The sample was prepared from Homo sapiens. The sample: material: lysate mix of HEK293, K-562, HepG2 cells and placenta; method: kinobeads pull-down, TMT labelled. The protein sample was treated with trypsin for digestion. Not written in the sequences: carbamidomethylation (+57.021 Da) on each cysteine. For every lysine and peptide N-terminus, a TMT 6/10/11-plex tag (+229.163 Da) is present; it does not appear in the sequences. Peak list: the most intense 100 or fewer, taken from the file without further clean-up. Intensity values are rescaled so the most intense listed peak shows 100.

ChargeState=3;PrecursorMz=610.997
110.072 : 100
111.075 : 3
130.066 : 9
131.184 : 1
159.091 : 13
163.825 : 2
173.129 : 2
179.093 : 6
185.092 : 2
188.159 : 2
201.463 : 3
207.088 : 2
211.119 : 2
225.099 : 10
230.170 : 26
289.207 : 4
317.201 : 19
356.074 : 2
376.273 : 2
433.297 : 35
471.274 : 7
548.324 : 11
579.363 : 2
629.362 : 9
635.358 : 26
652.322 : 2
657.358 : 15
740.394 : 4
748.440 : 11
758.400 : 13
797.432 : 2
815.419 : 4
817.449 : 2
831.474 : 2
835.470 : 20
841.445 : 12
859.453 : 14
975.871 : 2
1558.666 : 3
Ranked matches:
1. SPGWTTHSISDGK: near certain
Modified residues: only the fixed ones; Molecular formula: C75[13C]8H129N19[15N]2O25; Backbone bonds with an ion: 11 of 12; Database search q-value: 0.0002; Protein: Prostaglandin reductase 1 (PTGR1, Q14914); Observed mass: 1829.969 Da; Termini: one end was not made by the enzyme; Order taken from the database: P2-G3
Labelled peaks: y1+ = 376.27; y2+ = 433.30; y3+ = 548.32; y4+ = 635.36; y5+ = 748.44; y6+ = 835.47; b1+ = 317.20; b3+ = 471.27; b4+ = 657.36; b5+ = 758.40; b6+ = 859.45; y6-H2O+ = 817.45; b5-H2O+ = 740.39; b6-H2O+ = 841.45; a1+ = 289.21; a4+ = 629.36; int HS-H2O = 207.09; int HS = 225.10; H immonium = 110.07; W immonium = 159.09; tag ion = 230.17; H immonium isotope = 111.08